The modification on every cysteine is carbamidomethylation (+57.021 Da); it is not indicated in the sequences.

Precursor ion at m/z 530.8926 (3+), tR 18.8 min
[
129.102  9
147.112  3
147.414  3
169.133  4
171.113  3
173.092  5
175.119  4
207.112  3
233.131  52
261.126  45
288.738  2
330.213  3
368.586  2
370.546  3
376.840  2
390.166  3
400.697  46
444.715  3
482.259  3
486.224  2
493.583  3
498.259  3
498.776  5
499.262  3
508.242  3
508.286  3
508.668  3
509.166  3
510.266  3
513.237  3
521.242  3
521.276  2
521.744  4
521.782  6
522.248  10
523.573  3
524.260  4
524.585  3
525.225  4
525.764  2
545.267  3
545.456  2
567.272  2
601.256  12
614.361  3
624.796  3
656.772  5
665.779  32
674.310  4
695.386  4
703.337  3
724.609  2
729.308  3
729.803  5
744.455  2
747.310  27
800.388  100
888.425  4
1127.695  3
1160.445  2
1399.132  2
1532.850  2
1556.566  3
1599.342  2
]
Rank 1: PYECGECGKTFSR - 0.99
Mods: only the fixed ones; Molecular formula: C66H99N19O23S2; Precursor mass error: -2.7 ppm; Matched intensity: 37%; Residues the ladder does not order: G5-C7, G8-K9, T10-S12
Labelled peaks:
y1 175.119
y4 510.266
y6 695.386
y9^2+ 521.242
y10^2+ 601.256
y11^2+ 665.779
y12^2+ 747.310
b2 261.126
b3 390.166
y11-18^2+ 656.772
a2 233.131

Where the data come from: Experimental condition: run type: standard. The fragments were produced by HCD. Sample: chemically synthesised peptides.